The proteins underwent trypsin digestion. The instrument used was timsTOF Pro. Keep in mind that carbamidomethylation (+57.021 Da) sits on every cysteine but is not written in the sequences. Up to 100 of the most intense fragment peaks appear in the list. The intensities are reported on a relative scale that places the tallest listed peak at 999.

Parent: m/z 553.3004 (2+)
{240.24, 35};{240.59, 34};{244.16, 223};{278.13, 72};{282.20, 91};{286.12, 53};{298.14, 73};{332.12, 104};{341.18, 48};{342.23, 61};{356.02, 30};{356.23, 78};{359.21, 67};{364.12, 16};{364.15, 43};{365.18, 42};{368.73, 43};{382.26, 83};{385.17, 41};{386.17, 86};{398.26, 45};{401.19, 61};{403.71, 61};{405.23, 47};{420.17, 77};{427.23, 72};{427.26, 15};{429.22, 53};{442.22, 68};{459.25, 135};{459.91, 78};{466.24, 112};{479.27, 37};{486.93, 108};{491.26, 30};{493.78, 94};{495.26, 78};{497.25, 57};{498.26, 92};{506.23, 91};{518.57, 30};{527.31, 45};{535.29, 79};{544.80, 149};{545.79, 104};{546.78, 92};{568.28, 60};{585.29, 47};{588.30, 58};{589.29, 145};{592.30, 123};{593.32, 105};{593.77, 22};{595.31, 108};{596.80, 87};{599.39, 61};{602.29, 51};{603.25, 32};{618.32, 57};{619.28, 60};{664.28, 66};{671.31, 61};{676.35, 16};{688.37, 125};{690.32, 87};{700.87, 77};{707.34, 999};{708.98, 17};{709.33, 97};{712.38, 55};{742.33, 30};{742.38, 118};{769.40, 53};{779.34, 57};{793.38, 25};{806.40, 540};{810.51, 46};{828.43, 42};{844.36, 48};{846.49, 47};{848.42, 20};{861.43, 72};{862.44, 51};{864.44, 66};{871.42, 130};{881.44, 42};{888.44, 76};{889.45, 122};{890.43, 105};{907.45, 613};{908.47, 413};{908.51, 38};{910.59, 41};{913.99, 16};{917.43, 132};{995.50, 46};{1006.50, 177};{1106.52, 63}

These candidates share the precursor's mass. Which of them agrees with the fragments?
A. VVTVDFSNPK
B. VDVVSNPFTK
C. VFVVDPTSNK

Final answer: A, VVTVDFSNPK. Matched b and y ions: 8 for A, 1 for B and 1 for C.

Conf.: 99%
Ion assignments: 244.16 y2, 341.18 y3-NH3, 403.71 y7^2+, 427.23 y4-H2O, 495.26 y9-NH3^2+, 592.30 y5, 690.32 y6-NH3, 707.34 y6, 806.40 y7, 862.44 b8, 889.45 y8-H2O, 890.43 y8-NH3, 907.45 y8, 1006.50 y9